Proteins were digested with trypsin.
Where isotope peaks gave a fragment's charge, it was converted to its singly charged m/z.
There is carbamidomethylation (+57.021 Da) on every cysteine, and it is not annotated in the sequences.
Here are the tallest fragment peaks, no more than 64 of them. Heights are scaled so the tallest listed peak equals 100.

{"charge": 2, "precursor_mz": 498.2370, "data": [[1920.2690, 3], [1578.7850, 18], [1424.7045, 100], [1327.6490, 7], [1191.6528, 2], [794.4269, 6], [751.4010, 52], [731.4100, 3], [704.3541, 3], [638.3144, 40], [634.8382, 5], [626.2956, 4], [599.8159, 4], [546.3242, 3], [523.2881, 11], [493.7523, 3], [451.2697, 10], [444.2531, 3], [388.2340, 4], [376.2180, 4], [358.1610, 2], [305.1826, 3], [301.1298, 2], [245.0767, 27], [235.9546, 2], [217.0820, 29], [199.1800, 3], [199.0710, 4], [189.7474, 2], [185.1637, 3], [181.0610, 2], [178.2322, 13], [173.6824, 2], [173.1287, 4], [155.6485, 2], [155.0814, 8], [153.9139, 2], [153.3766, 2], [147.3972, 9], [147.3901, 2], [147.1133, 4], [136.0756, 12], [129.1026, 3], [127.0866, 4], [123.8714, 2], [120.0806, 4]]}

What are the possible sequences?
DELDFASAK
Conf.: very strong

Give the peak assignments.
147.1133 (y1) | 305.1826 (y3) | 376.2180 (y4) | 523.2881 (y5) | 638.3144 (y6) | 751.4010 (y7) | 245.0767 (b2) | 358.1610 (b3) | 129.1026 (y1-18) | 217.0820 (a2) | 120.0806 (Imm-F)

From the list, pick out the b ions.
b2 and b3.